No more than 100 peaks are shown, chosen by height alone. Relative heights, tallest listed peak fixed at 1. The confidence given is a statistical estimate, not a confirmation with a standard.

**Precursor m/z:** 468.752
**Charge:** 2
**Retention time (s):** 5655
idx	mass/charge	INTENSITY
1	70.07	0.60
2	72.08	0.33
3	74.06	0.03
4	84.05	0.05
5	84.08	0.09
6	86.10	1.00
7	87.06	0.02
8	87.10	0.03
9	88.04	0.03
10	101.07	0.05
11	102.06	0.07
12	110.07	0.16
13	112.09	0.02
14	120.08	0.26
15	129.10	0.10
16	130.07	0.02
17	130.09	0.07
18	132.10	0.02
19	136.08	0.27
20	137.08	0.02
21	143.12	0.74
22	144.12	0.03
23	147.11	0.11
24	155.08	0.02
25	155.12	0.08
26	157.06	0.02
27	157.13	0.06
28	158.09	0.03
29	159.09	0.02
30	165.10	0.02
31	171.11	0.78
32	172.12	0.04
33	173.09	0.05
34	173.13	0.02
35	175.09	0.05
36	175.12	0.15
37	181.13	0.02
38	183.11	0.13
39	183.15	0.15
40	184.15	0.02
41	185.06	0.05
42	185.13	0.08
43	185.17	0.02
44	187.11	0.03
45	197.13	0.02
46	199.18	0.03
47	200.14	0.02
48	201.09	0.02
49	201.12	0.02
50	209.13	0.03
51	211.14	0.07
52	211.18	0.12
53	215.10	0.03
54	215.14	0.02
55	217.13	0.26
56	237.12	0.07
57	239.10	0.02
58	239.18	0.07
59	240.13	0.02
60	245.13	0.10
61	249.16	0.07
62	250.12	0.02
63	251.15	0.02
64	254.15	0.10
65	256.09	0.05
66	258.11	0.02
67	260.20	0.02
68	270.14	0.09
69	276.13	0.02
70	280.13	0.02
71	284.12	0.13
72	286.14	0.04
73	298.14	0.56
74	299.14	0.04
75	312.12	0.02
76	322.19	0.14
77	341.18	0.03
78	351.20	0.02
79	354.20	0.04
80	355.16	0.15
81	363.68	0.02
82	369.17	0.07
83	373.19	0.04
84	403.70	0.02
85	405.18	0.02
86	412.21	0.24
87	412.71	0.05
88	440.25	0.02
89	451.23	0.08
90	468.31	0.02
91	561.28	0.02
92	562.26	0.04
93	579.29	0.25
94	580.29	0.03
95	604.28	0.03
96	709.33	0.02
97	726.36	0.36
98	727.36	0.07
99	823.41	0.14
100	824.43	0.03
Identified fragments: 175.12 is y1, 322.19 is y2, 451.23 is y3, 579.29 is y4, 726.36 is y5, 363.68 is y5++, 823.41 is y6, 412.21 is y6++, 211.14 is b2, 158.09 is y1-NH3, 561.28 is y4-H2O, 562.26 is y4-NH3, 709.33 is y5-NH3, 403.70 is y6-NH3++, 183.15 is a2, 373.19 is PFQ internal, 405.18 is FQE internal, 70.07 is P immonium, 84.05 is E-H2O immonium, 86.10 is L/I immonium, 101.07 is Q immonium, 102.06 is E immonium, 112.09 is R-NH3 immonium, 120.08 is F immonium, 87.10 is L/I immonium isotope, 184.15 is a2 isotope, 412.71 is y6++ isotope, 580.29 is y4 isotope, 727.36 is y5 isotope
Call: LPFQEFR
Estimated probability: 99%
Formula: C45H65N11O11
Theoretical neutral mass: 935.4865 Da
Intensity explained: 40%
Backbone bonds with an ion: 6 of 6
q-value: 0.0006
Species: Caenorhabditis elegans
Measured neutral mass: 935.489 Da

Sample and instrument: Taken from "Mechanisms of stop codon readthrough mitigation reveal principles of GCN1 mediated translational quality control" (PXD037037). Species in the dataset: Caenorhabditis elegans and Homo sapiens. The enzyme used for digestion was trypsin. Tandem mass spectra were obtained on Q Exactive HF by means of HCD fragmentation.